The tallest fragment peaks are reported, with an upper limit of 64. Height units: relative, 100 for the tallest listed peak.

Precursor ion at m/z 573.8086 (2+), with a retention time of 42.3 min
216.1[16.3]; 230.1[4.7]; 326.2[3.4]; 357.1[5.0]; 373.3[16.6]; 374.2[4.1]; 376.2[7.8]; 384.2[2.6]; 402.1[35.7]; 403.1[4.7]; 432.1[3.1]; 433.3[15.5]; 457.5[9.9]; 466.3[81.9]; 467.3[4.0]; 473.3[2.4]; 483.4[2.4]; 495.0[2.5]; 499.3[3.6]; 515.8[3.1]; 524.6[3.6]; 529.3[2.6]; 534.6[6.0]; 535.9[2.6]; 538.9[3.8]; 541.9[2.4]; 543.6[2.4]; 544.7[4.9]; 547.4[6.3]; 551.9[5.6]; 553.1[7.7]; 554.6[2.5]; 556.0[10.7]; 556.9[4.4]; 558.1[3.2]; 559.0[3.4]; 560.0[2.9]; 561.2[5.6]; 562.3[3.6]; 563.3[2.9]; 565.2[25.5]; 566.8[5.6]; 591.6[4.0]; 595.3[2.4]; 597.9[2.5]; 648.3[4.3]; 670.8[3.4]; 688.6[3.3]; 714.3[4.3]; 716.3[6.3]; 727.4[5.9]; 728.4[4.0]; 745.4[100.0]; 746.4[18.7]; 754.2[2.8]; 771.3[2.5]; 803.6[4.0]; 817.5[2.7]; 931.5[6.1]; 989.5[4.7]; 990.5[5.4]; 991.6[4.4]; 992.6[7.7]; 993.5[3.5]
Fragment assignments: y1 at 376.2, y2 at 433.3, y4 at 648.3, y5 at 745.4, y5 2+ at 373.3, y6 at 931.5, y6 2+ at 466.3, b2 at 216.1, b3 at 402.1, b4 at 499.3, b6 at 714.3, b7 at 771.3, y5-H2O at 727.4, y6-H2O 2+ at 457.5, b3-H2O at 384.2, b5-H2O at 595.3, b7-NH3 at 754.2, b3 isotope at 403.1, y5 isotope at 746.4
Leading candidate: TNWPNTGK(+229.16) (99%)
Mods: a TMT 6/10/11-plex tag on K8
Organism: Homo sapiens
Order taken from the database: T1-N2, N5-T6

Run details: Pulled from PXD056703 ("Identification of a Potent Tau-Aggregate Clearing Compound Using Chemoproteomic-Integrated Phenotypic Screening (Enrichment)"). The biological source of the sample is Homo sapiens. Recorded for this sample: strain: SH-SY5Y; material: cell lysate; extract: streptavidin enrichment of probe-labelled proteins. For digestion, trypsin was used. The spectra come from Orbitrap Fusion Lumos, and fragmentation was by CID. Low-resolution MS/MS; allow 0.5 m/z on fragment masses.